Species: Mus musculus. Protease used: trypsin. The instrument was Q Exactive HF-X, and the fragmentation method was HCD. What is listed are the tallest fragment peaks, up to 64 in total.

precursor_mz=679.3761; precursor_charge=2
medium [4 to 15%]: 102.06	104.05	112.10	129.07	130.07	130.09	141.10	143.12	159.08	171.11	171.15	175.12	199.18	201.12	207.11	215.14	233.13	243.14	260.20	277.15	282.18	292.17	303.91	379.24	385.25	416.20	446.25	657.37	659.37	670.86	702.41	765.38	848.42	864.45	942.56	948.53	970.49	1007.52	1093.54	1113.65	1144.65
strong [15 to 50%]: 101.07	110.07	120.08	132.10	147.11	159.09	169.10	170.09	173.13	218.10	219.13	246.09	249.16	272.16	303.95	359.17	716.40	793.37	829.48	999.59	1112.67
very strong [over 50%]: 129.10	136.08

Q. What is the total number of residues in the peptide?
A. Peptide length = 13 residues.

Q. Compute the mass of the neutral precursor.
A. 1356.738 Da, obtained as 2 × (m/z − 1.00728).

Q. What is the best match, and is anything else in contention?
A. NMLGLLGNVAEVK - good, 90%

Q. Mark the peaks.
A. 129.10 is y1-H2O | 999.59 is y10 | 246.09 is b2 | 218.10 is a2 | 716.40 is y7 | 829.48 is y8 | 147.11 is y1 | 359.17 is b3 | 1112.67 is y11 | 130.09 is y1-NH3 | 104.05 is Imm-M | 416.20 is b4 | 942.56 is y9 | 102.06 is Imm-E | 670.86 is p-NH3^2 | 446.25 is y4 | 659.37 is y6

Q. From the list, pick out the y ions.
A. y1, y4, y6, y7, y8, y9, y10 and y11.

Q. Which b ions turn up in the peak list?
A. b2, b3 and b4.

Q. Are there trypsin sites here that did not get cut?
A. Missed sites: 0.

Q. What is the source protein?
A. Protein zer-1 homolog (Zer1, Q80ZJ6), residues 603 to 615.